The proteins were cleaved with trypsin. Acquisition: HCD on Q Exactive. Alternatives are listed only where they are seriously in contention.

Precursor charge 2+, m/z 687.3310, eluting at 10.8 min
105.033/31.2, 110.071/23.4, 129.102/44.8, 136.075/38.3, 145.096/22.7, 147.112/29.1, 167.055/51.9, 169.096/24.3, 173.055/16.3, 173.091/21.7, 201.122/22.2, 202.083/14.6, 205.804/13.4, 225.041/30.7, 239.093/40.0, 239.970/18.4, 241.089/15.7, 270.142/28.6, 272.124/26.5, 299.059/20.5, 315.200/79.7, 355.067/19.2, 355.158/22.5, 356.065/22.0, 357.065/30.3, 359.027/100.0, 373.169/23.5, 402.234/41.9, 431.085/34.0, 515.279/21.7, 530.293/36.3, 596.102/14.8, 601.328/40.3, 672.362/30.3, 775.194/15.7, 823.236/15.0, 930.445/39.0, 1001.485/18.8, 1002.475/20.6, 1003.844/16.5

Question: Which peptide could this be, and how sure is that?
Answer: GDVTAEEAAGASPAK (high)

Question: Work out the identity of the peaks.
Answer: 147.112 = y1+; 315.200 = y3+; 402.234 = y4+; 530.293 = y6+; 601.328 = y7+; 672.362 = y8+; 930.445 = y10+; 1001.485 = y11+; 173.055 = b2+; 272.124 = b3+; 373.169 = b4+; 129.102 = y1-H2O+; 201.122 = y2-NH3+; 355.158 = b4-H2O+